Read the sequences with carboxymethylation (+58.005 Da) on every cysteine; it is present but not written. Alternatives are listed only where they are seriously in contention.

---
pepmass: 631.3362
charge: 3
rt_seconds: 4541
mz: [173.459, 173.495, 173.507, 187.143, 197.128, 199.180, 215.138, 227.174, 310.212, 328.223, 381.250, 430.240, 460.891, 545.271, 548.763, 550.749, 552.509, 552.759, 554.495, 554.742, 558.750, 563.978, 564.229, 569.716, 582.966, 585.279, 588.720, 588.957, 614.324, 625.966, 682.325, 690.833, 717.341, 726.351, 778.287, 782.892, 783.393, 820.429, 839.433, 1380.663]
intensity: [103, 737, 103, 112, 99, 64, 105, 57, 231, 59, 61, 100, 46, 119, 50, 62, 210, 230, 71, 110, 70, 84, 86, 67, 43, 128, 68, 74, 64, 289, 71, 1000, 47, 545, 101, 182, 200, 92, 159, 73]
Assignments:
430.24: y4
545.27: y5 +D
820.43: y7 +FK
1380.66: y12
690.83: y12^2
726.35: y13^2 +A
782.89: y14^2 +L
839.43: y15^2 +L
215.14: b2 +LT
328.22: b3 +L
682.33: y12-17^2
717.34: y13-18^2
197.13: b2-18
310.21: b3-18
187.14: a2
199.18: internal LL-28
227.17: internal LL
783.39: y14^2 iso1
Peptide matches: {"LTLLAPM[Dioxidation]NSVFKDGTPR": "tentative, 40%"}

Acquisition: The biological material was derived from Sus scrofa. Conditions of this sample: material: small intestinal submucosa; treatment: decellularized (commercial). The proteins were cleaved with trypsin. Instrument = Orbitrap Fusion.